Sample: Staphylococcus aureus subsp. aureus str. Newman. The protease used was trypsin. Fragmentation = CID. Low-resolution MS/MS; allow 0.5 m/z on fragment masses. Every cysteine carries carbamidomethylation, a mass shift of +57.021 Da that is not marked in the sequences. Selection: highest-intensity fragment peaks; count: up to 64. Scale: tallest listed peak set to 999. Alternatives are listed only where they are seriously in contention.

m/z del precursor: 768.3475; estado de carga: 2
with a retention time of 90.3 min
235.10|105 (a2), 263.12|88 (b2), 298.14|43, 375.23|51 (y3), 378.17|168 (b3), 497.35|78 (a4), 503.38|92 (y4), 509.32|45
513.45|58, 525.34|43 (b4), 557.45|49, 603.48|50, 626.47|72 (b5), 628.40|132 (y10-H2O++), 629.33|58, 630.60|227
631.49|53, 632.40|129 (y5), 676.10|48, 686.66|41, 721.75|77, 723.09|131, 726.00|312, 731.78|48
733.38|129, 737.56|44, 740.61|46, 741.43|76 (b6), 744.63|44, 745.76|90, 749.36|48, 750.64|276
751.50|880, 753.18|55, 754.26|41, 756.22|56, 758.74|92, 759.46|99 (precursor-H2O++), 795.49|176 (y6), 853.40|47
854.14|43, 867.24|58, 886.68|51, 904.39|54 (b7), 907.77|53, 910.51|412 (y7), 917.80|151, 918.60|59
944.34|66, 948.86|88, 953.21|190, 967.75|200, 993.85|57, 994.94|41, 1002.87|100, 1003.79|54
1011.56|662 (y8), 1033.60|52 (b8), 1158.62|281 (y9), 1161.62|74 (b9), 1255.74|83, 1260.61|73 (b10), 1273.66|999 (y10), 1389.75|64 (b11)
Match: YVDFTDYEQVEK
Confidence in the match: high, 99%
Formula: C70H98N14O25; Theoretical neutral mass: 1534.6828 Da; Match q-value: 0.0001; Protein match: homocysteine desulfhydrase (NWMN_0351, A0A0H3KEB2); Residues: 116-127; Measured neutral mass: 1534.680 Da; Residues whose order the peaks leave open: Y1-V2